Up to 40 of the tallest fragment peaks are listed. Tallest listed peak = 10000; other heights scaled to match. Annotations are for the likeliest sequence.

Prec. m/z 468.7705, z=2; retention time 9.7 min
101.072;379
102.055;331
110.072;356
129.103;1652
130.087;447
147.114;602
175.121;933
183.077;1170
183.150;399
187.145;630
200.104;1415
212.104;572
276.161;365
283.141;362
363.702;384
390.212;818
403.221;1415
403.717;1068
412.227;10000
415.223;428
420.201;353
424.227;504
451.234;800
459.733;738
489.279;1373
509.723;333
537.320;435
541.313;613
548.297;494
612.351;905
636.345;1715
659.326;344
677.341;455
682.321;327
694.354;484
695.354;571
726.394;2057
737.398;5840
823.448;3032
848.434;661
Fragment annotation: 412.227 y7²⁺ | 823.448 y7 | 726.394 y6 | 129.103 y1-H2O | 403.221 y7-H2O²⁺ | 403.717 y7-NH3²⁺ | 612.351 y5 | 541.313 y4 | 147.114 y1 | 212.104 internal PN | 548.297 internal PNAHK | 677.341 internal PNAHKE | 130.087 y1-NH3 | 183.150 a2 | 363.702 y6²⁺ | 276.161 y2 | 283.141 internal PNA | 110.072 immonium H | 420.201 internal PNAH | 102.055 immonium E
Rank 1: IPNAHKEK
Match probability: 99%
Elemental formula: C41H69N13O12; Calculated monoisotopic mass: 935.5189 Da; Explained intensity: 57%; Protein match: Nitrate reductase (DEACI_1356, A0A8S0VWC2); Position in protein: 458-465; Specificity: one end was not made by the enzyme

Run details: The sample analysed here came from Acididesulfobacillus acetoxydans. The sample: strain: DSM 29876; material: cells; medium: anoxic basal medium with glycerol and yeast extract; time: mid-exponential phase; treatment: nitrate as electron acceptor (20 mM nitrate). The proteins were cleaved with trypsin. Mass spectrometer: Orbitrap Exploris 480. Fragmentation method: HCD.